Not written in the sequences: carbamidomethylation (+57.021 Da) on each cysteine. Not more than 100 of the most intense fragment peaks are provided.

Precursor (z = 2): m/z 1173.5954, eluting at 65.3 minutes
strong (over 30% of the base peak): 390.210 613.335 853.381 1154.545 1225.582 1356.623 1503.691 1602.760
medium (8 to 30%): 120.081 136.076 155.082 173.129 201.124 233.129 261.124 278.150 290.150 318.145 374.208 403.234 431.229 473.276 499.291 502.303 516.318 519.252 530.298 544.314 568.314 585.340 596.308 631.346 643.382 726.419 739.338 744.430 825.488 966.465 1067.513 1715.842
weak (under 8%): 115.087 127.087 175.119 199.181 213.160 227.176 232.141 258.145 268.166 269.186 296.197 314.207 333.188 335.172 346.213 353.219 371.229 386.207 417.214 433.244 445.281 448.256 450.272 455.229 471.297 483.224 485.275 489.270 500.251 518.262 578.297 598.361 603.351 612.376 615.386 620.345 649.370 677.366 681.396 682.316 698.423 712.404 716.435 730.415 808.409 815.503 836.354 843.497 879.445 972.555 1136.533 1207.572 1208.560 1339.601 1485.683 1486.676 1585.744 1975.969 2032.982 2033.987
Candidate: SLLGPYLVFMASTINGYEGTGR [0.99]
Chemical formula: C106H164N26O32S; Precursor error: +1.6 ppm; Share of listed intensity explained: 78%; Taxon: Homo sapiens; Observed mass: 2345.176 Da; Order not fixed by the main ion series: S1-L2, P5-Y6
Fragment ions: y14 (1503.691) | y12 (1225.582) | y11 (1154.545) | y13 (1356.623) | y15 (1602.760) | y8 (853.381) | y4 (390.210) | b6-18 (613.335) | internal-GPY (318.145) | internal-PYL (374.208) | y10 (1067.513) | internal-LGPY (431.229) | internal-PY (261.124) | y9 (966.465) | internal-PY-28 (233.129) | b2 (201.124) | a2 (173.129) | y7 (739.338) | b7-18 (726.419) | y5 (519.252) | y16 (1715.842) | internal-PYLV (473.276) | internal-GP (155.082) | b6 (631.346) | immonium Y (136.076) | b8-18 (825.488) | immonium F (120.081) | b7 (744.430) | y1 (175.119) | y2 (232.141) | a6 (603.351) | a7 (716.435) | y6 (682.316) | b4-18 (353.219) | internal-LL (227.176) | b3-18 (296.197) | b4 (371.229) | y14-17 (1486.676) | internal-PYLVF (620.345) | y8-17 (836.354) | b8 (843.497) | y18 (1975.969) | internal-TING (386.207) | b5-18 (450.272) | b3 (314.207) | internal-GP-28 (127.087) | b9-18 (972.555) | y19 M+1 (2033.987) | y12-18 (1207.572) | y14-18 (1485.683) | internal-LL-28 (199.181) | y13-17 (1339.601) | a8 (815.503) | y12-17 (1208.560) | y15-17 (1585.744) | y11-18 (1136.533) | internal-LGP (268.166) | y19 (2032.982) | internal-LV (213.160) | y3 (333.188)

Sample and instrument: Species: Homo sapiens. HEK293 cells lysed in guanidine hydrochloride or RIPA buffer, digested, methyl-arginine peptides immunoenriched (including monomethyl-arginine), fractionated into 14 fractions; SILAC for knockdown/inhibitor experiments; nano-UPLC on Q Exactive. The proteins had been digested by trypsin. The fragmentation method was HCD.